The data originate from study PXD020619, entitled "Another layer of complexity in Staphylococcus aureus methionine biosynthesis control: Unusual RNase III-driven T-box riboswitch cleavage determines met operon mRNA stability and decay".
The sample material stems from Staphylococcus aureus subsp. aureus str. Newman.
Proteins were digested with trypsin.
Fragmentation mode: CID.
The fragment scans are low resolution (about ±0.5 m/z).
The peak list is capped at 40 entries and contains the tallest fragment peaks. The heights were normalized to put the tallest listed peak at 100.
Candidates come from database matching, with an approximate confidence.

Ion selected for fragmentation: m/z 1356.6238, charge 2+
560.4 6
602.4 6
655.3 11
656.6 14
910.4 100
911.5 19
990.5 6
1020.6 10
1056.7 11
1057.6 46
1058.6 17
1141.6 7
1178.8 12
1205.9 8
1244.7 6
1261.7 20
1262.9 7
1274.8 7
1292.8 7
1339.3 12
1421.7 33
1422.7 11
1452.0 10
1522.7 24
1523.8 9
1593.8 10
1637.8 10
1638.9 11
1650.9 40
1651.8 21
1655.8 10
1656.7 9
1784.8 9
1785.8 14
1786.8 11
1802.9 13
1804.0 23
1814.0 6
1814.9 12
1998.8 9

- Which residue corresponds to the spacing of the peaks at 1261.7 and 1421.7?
  A residue mass of 160.0, that of cysteine (C) with carbamidomethylation, matches the observed gap of 160.0.

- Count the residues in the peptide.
  It contains 25 residues.

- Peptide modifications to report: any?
  Yes, carbamidomethylation on C14 and a heavy SILAC label on K25.

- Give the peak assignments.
  602.4 (b6) | 655.3 (b7-H2O) | 910.4 (y8) | 911.5 (y8 isotope) | 1020.6 (y18(2+)) | 1057.6 (y9) | 1058.6 (y9 isotope) | 1178.8 (y21(2+)) | 1244.7 (y11-NH3) | 1261.7 (y11) | 1262.9 (y11 isotope) | 1274.8 (b13-NH3) | 1421.7 (y12) | 1422.7 (y12 isotope) | 1522.7 (y13) | 1523.8 (y13 isotope) | 1593.8 (y14) | 1637.8 (b16-H2O) | 1638.9 (b16-H2O isotope) | 1650.9 (y15) | 1651.8 (y15 isotope) | 1655.8 (b16) | 1656.7 (b16 isotope) | 1784.8 (b17-H2O) | 1785.8 (b17-NH3) | 1786.8 (b17-NH3 isotope) | 1802.9 (b17) | 1814.0 (y16) | 1998.8 (b19)

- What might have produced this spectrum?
  * ATIANMAPEYGATC(cam)GFFPVDDESLK(+8) (prob. 0.99)

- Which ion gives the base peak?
  The peak at m/z 910.4 belongs to y8, i.e. the last 8 residues (PVDDESLK), charge 1+.

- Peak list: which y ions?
  y8, y9, y11, y12, y13, y14, y15, y16, y18 and y21.

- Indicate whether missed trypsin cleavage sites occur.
  Missed sites: 0.

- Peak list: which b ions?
  b6, b16, b17 and b19.